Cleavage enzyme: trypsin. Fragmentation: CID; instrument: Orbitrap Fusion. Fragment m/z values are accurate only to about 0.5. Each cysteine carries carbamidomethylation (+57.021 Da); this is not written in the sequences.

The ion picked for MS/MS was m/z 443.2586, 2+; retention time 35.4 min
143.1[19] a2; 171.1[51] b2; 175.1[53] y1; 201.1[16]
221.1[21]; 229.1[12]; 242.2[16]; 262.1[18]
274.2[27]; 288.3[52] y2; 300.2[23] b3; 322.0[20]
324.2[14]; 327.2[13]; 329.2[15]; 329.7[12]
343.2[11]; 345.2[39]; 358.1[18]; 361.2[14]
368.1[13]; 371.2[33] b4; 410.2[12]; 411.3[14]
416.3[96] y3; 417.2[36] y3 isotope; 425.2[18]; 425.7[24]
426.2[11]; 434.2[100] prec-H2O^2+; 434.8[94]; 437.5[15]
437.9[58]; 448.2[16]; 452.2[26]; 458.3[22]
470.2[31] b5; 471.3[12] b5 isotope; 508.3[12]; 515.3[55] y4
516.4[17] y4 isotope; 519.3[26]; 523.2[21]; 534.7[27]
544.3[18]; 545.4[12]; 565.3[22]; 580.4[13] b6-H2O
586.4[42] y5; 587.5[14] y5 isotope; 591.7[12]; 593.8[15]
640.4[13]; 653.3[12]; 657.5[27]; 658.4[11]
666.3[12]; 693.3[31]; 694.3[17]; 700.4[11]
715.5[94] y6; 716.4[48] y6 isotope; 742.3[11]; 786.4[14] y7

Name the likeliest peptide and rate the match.
VAEAVQLR
Chance of being right: 0.99

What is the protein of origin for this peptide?
Ribosomal protein/NADH dehydrogenase domain-containing protein (AB1Y20_003780, A0AB34J5N8), residues 153 to 160.

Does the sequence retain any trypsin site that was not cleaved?
No missed cleavages.

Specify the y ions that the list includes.
y1, y2, y3, y4, y5, y6 and y7.